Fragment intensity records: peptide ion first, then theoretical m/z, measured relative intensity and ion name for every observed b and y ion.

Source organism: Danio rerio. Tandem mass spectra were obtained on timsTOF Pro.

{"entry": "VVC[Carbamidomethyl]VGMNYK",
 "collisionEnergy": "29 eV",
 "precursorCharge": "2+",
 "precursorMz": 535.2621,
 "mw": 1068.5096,
 "masses": [310.176, 359.175, 424.219, 458.243, 555.260, 612.281, 646.305, 711.349, 871.380, 970.448],
 "heights": [44, 40, 100, 19, 21, 63, 28, 54, 73, 9],
 "ann": ["y2", "b3", "y3", "b4", "y4", "y5", "b6", "y6", "y7", "y8"]}

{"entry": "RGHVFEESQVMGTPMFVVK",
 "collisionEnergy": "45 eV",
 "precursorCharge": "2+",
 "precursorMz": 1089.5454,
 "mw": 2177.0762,
 "masses": [345.250, 450.257, 492.318, 597.326, 720.411, 726.368, 878.480, 1108.589, 1169.570],
 "heights": [32, 29, 53, 55, 100, 32, 29, 44, 14],
 "ann": ["y3", "b4", "y4", "b5", "y6", "b6", "y8", "y10", "b10"]}

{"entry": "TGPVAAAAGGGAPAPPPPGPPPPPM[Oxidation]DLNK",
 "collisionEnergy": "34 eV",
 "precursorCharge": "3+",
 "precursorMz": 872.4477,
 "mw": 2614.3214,
 "masses": [355.198, 367.181, 374.240, 426.235, 497.272, 561.287, 568.309, 639.346, 686.850, 696.367, 735.376, 753.389, 783.903, 810.410, 819.421, 867.948, 881.448, 927.460, 960.488, 978.500, 1024.513, 1024.517, 1049.537, 1121.566, 1178.587, 1275.640, 1372.693, 1494.770],
 "heights": [69, 20, 46, 96, 98, 85, 87, 19, 95, 59, 41, 26, 57, 44, 22, 100, 19, 59, 74, 48, 48, 70, 72, 44, 37, 44, 17, 39],
 "ann": ["b4", "y6^2", "y3", "b5", "b6", "y10^2", "b7", "b8", "y13^2", "b9", "y14^2", "b10", "y15^2", "b11", "y16^2", "y17^2", "b12", "y8", "y20^2", "b13", "y9", "y22^2", "b14", "y10", "y11", "y12", "y13", "b19"]}

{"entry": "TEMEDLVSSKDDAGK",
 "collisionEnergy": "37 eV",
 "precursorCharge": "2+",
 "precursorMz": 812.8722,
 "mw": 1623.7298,
 "masses": [231.098, 275.171, 362.138, 390.198, 491.181, 505.225, 606.208, 633.320, 719.292, 720.352, 807.384, 818.360, 905.392, 906.453, 1019.537, 1120.519, 1134.564, 1235.546, 1350.573, 1394.647],
 "heights": [39, 40, 34, 42, 39, 39, 72, 35, 43, 28, 100, 34, 7, 26, 34, 20, 21, 8, 7, 7],
 "ann": ["b2", "y3", "b3", "y4", "b4", "y5", "b5", "y6", "b6", "y7", "y8", "b7", "b8", "y9", "y10", "b10", "y11", "b11", "b12", "y13"]}

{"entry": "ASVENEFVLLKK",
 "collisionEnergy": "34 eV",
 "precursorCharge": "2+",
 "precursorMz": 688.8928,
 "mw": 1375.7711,
 "masses": [258.145, 275.208, 387.187, 388.292, 501.230, 501.376, 600.444, 630.273, 747.513, 777.341, 876.410, 876.555, 989.494, 990.598, 1102.578, 1119.641, 1218.709],
 "heights": [43, 74, 31, 60, 22, 24, 48, 22, 94, 44, 35, 51, 19, 100, 7, 8, 16],
 "ann": ["b3", "y2", "b4", "y3", "b5", "y4", "y5", "b6", "y6", "b7", "b8", "y7", "b9", "y8", "b10", "y9", "y10"]}

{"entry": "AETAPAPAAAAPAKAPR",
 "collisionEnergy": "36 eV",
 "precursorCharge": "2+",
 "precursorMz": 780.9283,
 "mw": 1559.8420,
 "masses": [201.087, 272.172, 302.135, 343.209, 373.172, 470.225, 471.304, 541.262, 542.341, 638.314, 639.394, 709.352, 710.431, 780.389, 781.468, 851.426, 852.505, 922.463, 923.542, 1020.595, 1091.632, 1188.685],
 "heights": [14, 32, 20, 9, 59, 35, 19, 54, 19, 17, 58, 43, 85, 34, 20, 25, 50, 7, 28, 100, 26, 57],
 "ann": ["b2", "y2", "b3", "y3", "b4", "b5", "y4", "b6", "y5", "b7", "y6", "b8", "y7", "b9", "y8", "b10", "y9", "b11", "y10", "y11", "y12", "y13"]}